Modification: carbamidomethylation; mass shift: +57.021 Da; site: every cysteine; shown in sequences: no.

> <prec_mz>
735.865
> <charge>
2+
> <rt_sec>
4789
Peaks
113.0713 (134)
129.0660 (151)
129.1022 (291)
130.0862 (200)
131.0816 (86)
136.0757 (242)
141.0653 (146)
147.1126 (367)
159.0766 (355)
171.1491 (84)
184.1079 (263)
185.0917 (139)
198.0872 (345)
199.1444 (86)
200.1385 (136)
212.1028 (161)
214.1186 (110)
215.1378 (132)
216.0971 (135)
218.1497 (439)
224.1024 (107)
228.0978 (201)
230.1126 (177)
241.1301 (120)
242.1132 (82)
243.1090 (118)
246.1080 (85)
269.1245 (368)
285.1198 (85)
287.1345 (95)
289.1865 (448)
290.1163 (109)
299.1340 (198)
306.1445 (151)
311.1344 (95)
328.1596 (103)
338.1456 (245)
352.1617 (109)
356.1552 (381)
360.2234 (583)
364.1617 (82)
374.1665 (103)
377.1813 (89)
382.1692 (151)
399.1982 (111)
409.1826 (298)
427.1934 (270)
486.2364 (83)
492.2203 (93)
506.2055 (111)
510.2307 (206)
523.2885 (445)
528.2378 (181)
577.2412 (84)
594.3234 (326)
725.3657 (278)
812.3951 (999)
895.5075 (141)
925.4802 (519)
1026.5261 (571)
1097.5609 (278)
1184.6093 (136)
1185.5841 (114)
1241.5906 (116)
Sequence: AGTGSATLSMAYAAAK, 99%
Modifications: none
Formula: C62H103N17O22S
Theoretical neutral mass: 1469.7184 Da
Cleavages seen: 14 of 15
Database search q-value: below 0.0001
Observed mass: 1469.715 Da
What each peak is:
m/z 129.0660: b2
m/z 129.1022: y1-H2O
m/z 130.0862: y1-NH3
m/z 131.0816: int. GT-CO
m/z 136.0757: Imm-Y
m/z 141.0653: int. GT-H2O
m/z 147.1126: y1
m/z 159.0766: int. GT
m/z 198.0872: int. GTG-H2O
m/z 200.1385: y2-H2O
m/z 212.1028: b3-H2O
m/z 214.1186: int. AAA
m/z 215.1378: int. TL
m/z 216.0971: int. GTG
m/z 218.1497: y2
m/z 228.0978: int. TGS-H2O
m/z 230.1126: b3
m/z 246.1080: int. TGS
m/z 269.1245: b4-H2O
m/z 287.1345: b4
m/z 289.1865: y3
m/z 290.1163: int. SMA
m/z 306.1445: int. AYA
m/z 356.1552: b5-H2O
m/z 360.2234: y4
m/z 374.1665: b5
m/z 377.1813: int. AYAA
m/z 427.1934: b6-H2O
m/z 523.2885: y5
m/z 528.2378: b7-H2O
m/z 594.3234: y6
m/z 725.3657: y7
m/z 812.3951: y8
m/z 925.4802: y9
m/z 1026.5261: y10
m/z 1097.5609: y11

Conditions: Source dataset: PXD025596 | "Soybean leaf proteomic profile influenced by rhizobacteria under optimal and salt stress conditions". Organism(s): Glycine max. The sample: material: leaf; setting: growth chamber, vermiculite; time: 28 days after planting. Digestion: trypsin. Mass spectrometer: Q Exactive HF.